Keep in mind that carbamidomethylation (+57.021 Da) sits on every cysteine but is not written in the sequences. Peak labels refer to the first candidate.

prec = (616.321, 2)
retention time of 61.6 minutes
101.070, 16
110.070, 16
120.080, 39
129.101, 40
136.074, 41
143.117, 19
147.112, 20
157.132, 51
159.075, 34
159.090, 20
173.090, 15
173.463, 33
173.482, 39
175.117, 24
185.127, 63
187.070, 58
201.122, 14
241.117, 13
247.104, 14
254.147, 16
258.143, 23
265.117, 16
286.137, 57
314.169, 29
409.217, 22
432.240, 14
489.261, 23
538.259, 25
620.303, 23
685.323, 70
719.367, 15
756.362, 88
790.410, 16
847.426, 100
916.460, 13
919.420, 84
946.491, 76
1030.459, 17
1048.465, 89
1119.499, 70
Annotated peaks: 129.10 [y1-H2O] | 147.11 [y1] | 159.08 [a2] | 187.07 [b2] | 258.14 [a3] | 286.14 [b3] | 432.24 [y4] | 489.26 [y5] | 620.30 [y6] | 719.37 [y7] | 790.41 [y8] | 847.43 [y9] | 946.49 [y10]
Putative IDs:
1. DAVVGAVMGGVEK	99%
Modifications: none; Theoretical neutral mass: 1230.6278 Da; Matched intensity: 34%; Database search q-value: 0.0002; Neutral mass: 1230.627 Da; Stretches of unproven order: D1-A2, G10-E12
Further peaks fit a co-eluting peptide: IAEYAFEYAR, charge 2, m/z 616.80; its peaks: 175.12 [y1] | 185.13 [b2] | 314.17 [b3] | 409.22 [y3] | 538.26 [y4] | 685.32 [y5] | 756.36 [y6] | 919.42 [y7] | 1048.47 [y8] | 1119.50 [y9]

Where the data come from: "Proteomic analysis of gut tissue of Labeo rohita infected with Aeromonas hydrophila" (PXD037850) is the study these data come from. The sample material stems from Labeo rohita. Sample details: material: intestine tissue; treatment: vehicle (PBS injection); time: 48 hours post infection. Digestion: trypsin. Precursors were fragmented using HCD; instrument: Orbitrap Fusion.